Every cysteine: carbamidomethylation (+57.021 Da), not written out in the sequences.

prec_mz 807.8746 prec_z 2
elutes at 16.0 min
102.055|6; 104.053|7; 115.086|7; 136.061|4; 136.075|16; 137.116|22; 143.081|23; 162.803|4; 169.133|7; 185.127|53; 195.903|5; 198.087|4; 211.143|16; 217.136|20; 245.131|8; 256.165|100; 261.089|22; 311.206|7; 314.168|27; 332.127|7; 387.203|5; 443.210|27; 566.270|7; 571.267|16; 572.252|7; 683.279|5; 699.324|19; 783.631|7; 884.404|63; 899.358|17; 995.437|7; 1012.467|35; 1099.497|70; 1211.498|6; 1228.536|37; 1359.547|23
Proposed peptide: AALMESQGQQQEER(+10)
Confidence: near certain
Elemental formula: C57[13C]6H105N17[15N]4O26S; Calculated monoisotopic mass: 1613.7343 Da; Backbone bonds with an ion: 11 of 13; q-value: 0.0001; Protein's organism: Homo sapiens; Measured neutral mass: 1613.735 Da
Matched peaks: 256.165: b3, 1099.497: y9, 884.404: y7, 185.127: y1, 1228.536: y10, 1012.467: y8, 314.168: y2, 443.210: y3, 143.081: b2, 261.089: ME internal, 217.136: LM-CO internal, 699.324: y5, 571.267: y4, 245.131: LM internal, 115.086: a2, 995.437: y8-NH3, 104.053: Imm-M, 1211.498: y10-NH3, 102.055: Imm-E, 387.203: b4

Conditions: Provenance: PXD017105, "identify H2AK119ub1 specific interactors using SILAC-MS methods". Organism(s): Homo sapiens. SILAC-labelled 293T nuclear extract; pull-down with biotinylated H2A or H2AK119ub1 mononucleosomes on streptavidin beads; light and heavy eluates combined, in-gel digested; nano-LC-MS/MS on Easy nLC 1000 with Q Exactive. Digestion was done with trypsin. Which instrument and fragmentation? Q Exactive and HCD.